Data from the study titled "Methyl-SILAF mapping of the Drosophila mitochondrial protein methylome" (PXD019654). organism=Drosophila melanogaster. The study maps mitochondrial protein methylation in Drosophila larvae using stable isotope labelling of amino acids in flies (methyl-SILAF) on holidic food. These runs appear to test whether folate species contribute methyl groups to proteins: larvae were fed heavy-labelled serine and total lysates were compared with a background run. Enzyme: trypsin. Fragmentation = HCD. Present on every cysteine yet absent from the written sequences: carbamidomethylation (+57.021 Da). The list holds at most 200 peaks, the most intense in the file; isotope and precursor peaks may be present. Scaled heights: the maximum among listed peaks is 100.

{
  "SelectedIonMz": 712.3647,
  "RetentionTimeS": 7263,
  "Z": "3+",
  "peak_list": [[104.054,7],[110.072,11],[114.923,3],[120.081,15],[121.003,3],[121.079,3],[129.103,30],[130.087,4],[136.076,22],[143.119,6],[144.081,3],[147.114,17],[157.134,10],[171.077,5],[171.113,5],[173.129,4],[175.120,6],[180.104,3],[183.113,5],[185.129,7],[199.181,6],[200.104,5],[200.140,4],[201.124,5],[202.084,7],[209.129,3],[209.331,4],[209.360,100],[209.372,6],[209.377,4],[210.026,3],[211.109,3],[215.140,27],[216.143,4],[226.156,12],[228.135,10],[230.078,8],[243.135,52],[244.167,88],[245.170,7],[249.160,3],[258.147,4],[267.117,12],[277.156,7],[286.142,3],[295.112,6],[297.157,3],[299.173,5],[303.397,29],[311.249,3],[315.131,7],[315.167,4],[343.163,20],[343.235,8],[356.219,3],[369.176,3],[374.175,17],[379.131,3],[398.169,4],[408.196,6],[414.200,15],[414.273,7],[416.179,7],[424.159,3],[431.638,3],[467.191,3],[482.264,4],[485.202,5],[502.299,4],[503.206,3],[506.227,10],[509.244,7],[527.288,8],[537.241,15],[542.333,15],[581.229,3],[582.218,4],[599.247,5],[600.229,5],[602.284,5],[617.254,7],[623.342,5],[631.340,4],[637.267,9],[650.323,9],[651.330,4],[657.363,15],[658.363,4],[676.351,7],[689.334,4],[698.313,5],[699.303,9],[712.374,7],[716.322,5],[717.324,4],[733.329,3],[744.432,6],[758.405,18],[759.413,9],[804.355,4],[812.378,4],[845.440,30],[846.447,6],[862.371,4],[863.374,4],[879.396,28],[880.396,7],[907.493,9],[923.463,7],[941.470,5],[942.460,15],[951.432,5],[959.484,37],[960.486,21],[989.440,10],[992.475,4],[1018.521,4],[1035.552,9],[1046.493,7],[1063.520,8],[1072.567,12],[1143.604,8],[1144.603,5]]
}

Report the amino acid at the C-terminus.
The residue is lysine (K).

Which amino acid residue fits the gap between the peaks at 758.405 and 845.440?
It works out to 87.035, which fits serine (S) (residue mass 87.032).

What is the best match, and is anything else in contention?
1) LEMYINDLAINSTDGAAVPK - confident, 99%

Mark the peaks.
147.114 [y1] | 244.167 [y2] | 343.235 [y3] | 414.273 [y4] | 542.333 [y6] | 657.363 [y7] | 758.405 [y8] | 845.440 [y9] | 959.484 [y10] | 1072.567 [y11] | 1143.604 [y12] | 243.135 [b2] | 374.175 [b3] | 537.241 [b4] | 650.323 [b5] | 879.396 [b7] | 992.475 [b8] | 1063.520 [b9] | 129.103 [y1-H2O] | 130.087 [y1-NH3] | 226.156 [y2-H2O] | 941.470 [y10-H2O] | 942.460 [y10-NH3] | 862.371 [b7-NH3] | 1046.493 [b9-NH3] | 215.140 [a2] | 509.244 [a4] | 143.119 [AV-CO internal] | 157.134 [LA-CO internal] | 171.113 [AV internal] | 185.129 [LA internal] | 200.104 [GAA internal] | 200.140 [IN-CO internal] | 202.084 [NS internal] | 228.135 [IN internal] | 230.078 [ND internal] | 249.160 [YI-CO internal] | 267.117 [MY-CO internal] | 277.156 [YI internal] | 295.112 [MY internal] | 297.157 [INS-H2O internal] | 299.173 [AIN internal] | 315.131 [DGAA internal] | 315.167 [INS internal] | 343.163 [IND internal] | 408.196 [MYI internal] | 414.200 [NDLA internal] | 424.159 [EMY internal] | 506.227 [YIND internal] | 104.054 [imm M] | 136.076 [imm Y] | 216.143 [a2 iso1] | 245.170 [y2 iso1] | 651.330 [b5 iso1] | 658.363 [y7 iso1] | 759.413 [y8 iso1] | 846.447 [y9 iso1] | 863.374 [b7-NH3 iso1] | 880.396 [b7 iso1] | 960.486 [y10 iso1] | 1144.603 [y12 iso1]
Another precursor seems to contribute: KGM(+15.99)ADVDAAGGIQYLENQLK (3+), giving 502.299 [y4] | 631.340 [y5] | 744.432 [y6] | 804.355 [b8] | 907.493 [y7] | 989.440 [b11] | 1035.552 [y8]